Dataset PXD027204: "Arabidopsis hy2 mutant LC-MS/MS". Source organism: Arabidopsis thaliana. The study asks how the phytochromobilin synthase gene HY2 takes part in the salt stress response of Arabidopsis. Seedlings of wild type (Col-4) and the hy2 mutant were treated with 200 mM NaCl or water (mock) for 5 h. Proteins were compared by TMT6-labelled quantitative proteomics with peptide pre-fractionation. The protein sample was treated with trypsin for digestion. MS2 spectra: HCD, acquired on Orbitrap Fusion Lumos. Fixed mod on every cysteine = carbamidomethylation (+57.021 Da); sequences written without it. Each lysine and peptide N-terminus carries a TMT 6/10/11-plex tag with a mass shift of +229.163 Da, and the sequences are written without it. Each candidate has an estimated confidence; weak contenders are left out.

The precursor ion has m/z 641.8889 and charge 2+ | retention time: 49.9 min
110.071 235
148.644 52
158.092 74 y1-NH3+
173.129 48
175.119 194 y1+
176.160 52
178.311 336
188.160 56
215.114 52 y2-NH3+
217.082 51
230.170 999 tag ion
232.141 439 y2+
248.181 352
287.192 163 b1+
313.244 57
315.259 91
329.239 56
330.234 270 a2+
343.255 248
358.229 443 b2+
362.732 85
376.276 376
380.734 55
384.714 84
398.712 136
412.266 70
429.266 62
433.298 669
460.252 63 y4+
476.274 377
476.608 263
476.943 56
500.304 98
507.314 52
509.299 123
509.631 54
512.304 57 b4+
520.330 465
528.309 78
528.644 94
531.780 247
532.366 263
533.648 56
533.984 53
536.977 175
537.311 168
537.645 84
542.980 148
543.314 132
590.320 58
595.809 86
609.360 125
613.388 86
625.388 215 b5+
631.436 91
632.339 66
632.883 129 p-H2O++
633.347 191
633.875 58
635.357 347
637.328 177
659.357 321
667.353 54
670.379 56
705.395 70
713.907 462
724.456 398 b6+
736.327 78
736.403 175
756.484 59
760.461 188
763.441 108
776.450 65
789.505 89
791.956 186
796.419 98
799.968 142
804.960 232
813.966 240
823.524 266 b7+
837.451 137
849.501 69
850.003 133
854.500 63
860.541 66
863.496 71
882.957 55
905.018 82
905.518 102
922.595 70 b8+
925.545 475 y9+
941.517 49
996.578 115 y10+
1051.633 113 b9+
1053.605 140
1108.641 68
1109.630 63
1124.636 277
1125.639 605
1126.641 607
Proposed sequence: GAPGLVVVEGR
Confidence: 99%
Chemical formula: C54[13C]4H100N15[15N]O16
Monoisotopic mass: 1281.7608 Da
Explained intensity: 26%
Backbone bonds with an ion: 9 of 10
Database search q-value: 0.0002
Order not fixed by the main ion series: P3-G4